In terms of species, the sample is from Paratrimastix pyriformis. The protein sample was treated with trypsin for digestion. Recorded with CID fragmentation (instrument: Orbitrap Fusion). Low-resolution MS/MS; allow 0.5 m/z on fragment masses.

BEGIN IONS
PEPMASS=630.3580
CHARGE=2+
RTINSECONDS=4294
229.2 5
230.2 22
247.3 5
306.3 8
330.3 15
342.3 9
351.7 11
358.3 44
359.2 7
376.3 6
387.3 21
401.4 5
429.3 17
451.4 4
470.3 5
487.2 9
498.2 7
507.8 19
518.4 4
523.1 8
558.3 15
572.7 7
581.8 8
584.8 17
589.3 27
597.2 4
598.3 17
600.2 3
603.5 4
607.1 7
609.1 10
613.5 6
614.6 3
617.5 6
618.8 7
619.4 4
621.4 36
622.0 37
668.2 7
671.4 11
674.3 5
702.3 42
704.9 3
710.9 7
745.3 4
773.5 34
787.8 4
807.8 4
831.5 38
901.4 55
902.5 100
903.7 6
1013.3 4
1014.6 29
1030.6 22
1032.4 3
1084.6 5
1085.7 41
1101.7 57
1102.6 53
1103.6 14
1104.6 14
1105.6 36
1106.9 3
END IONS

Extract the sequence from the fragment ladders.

Precursor (2+) at m/z 630.3580: neutral mass 1258.701 Da.

y ions, from the C-terminus, starting at water plus a proton (19.018):
y? 359.2: +340.2 = an unread stretch
y? 558.3: +199.1 = a gap that fits A + Q (order open)
y? 671.4: +113.1 = L/I
y? 831.5: +160.1 = C(+57.02)
y? 902.5: +71.0 = A
What remains between the final y ion and the whole peptide (MH+)? 357.2 = Q with the terminal +229.16

b ladder, starting at 1.007 for a proton, read from the N-terminus:
b1 358.3: +357.3 = Q with the terminal +229.16
b2 429.3: +71.0 = A
b3 589.3: +160.0 = C(+57.02)
b4 702.3: +113.0 = L/I
b5 773.5: +71.2 = A
b6 901.4: +127.9 = Q
b7 1014.6: +113.2 = L/I
b8 1085.7: +71.1 = A
The whole peptide (MH+ - H2O) lies 156.0 above the last b ion, matching R

Peptide match (tmt)-QAC(cam)LAQLAR; calc. mass 1258.702 Da. The steps do not tell L from I, so the letters chosen there are not shown by the ladders.

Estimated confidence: 99%
Peak assignments:
902.5,y8
901.4,b6
358.3,b1
702.3,b4
1085.7,b8
831.5,y7
621.4,prec-H2O²⁺
773.5,b5
1014.6,b7
589.3,b3
429.3,b2
330.3,a1
558.3,y5
671.4,y6
342.3,y3-NH3
359.2,y3
470.3,y4-NH3
401.4,a2
229.2,y2-NH3